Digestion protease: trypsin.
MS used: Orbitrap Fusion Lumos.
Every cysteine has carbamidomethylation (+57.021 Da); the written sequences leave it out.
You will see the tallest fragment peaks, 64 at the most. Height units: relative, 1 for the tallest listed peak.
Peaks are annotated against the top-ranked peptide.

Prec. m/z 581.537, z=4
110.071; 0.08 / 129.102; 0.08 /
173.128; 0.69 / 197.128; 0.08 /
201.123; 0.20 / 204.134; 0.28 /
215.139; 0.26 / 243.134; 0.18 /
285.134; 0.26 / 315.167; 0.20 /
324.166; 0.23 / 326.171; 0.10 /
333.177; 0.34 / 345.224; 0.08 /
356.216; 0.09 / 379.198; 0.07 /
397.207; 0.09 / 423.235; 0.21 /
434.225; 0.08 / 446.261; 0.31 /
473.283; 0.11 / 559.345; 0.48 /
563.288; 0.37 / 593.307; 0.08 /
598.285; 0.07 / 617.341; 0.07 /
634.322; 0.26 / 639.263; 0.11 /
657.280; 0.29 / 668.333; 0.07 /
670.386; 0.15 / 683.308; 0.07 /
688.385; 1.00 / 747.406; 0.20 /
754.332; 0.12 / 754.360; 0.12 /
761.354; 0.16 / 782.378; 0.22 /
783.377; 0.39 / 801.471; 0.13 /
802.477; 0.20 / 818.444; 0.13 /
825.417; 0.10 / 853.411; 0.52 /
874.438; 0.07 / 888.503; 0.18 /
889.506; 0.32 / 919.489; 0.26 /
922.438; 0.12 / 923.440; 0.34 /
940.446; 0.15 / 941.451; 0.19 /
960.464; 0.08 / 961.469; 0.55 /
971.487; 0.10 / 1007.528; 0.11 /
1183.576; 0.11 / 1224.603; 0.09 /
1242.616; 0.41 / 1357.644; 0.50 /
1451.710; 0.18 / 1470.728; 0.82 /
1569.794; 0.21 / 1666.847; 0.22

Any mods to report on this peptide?
No modification to report.

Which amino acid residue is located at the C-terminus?
It is arginine (R).

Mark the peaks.
1470.728 (y15) | 1357.644 (y14) | 1242.616 (y13) | 657.280 (b6) | 285.134 (b2) | 1666.847 (y17) | 1569.794 (y16) | 754.332 (b7) | 473.283 (y5) | 825.417 (y17-NH3++) | 971.487 (y11) | 1224.603 (y13-H2O) | 345.224 (y3) | 110.071 (imm(H)) | 874.438 (y10) | 617.341 (y7)

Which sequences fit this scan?
1) FHPGSMPVIDDRPADAGSGAGLR	very strong, 99%